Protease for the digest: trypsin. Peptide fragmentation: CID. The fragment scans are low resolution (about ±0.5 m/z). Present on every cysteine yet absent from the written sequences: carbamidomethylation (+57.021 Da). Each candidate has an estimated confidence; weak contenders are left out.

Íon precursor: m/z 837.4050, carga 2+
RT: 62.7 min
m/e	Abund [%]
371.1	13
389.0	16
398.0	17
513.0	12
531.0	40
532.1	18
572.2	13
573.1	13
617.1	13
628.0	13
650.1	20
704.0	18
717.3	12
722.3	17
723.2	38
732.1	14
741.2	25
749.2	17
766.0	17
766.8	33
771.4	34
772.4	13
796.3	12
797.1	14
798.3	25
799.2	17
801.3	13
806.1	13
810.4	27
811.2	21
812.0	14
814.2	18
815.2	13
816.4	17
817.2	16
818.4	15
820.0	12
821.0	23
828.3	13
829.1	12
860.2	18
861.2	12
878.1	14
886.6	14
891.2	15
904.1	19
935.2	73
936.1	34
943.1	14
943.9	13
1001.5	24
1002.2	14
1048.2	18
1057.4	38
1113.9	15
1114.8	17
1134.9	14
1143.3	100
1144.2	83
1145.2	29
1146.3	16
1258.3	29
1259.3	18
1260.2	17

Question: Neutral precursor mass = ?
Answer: Evaluating 2 × (m/z − 1.00728) gives 1672.795 Da.

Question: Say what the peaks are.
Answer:
y10: 1143.3
y10 M+1: 1144.2
b5: 531.0
y12^2: 723.2
b10: 1057.4
y13^2: 766.8
y11: 1258.3
b8: 814.2
b5 M+1: 532.1
y11 M+1: 1259.3
y7: 860.2
b4-H2O: 398.0
y6: 732.1
p-H2O^2: 828.3
b6: 628.0
y10^2: 572.2
y5: 617.1
b5-H2O: 513.0
y7 M+1: 861.2

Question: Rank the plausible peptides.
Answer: AASWDPSVQDLEDIK
Probability correct: 99%

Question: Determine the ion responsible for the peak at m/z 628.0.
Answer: Assignment for m/z 628.0: b6, i.e. the first 6 residues (AASWDP), charge 1+.